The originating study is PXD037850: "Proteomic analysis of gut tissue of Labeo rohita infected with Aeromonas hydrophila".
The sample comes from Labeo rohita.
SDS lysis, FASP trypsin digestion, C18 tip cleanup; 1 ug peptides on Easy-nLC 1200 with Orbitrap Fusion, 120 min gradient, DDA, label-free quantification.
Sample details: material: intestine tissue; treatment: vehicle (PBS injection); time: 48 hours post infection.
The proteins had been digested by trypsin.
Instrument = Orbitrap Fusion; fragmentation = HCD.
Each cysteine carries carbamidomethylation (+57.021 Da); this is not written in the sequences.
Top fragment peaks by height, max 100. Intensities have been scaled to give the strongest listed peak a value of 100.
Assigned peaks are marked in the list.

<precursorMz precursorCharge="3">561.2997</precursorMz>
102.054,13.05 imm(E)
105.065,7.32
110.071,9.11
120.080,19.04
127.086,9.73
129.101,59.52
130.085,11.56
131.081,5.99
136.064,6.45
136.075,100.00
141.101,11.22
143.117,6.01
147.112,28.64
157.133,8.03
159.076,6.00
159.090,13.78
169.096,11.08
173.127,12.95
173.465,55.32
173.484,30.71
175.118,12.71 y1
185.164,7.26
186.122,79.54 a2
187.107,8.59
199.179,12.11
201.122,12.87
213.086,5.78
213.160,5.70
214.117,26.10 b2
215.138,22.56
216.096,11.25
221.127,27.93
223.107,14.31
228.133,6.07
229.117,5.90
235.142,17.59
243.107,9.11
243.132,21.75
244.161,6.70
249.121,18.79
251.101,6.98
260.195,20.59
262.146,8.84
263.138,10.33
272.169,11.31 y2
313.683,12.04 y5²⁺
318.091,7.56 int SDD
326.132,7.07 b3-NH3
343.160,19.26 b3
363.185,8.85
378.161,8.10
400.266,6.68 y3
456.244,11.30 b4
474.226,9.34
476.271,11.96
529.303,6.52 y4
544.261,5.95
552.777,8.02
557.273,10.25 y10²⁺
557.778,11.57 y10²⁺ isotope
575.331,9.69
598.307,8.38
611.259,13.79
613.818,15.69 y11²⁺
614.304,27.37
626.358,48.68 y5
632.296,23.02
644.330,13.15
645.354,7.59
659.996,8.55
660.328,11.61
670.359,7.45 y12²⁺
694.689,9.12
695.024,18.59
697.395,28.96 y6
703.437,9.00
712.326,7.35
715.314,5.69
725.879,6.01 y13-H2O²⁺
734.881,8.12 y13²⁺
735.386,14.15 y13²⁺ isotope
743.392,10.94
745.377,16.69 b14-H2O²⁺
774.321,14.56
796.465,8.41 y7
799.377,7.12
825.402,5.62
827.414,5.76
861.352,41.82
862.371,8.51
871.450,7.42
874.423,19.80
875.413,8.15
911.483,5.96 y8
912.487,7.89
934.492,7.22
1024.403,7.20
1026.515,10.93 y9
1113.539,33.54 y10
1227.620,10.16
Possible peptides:
- NVELISDDVAPEKPR, probability 0.99
Modified residues: none | Chemical formula: C72H120N20O26 | Theoretical neutral mass: 1680.8683 Da | Precursor error: +5.3 ppm | Share of listed intensity explained: 29% | Bonds covered: 13 of 14 | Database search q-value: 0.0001 | Neutral mass: 1680.877 Da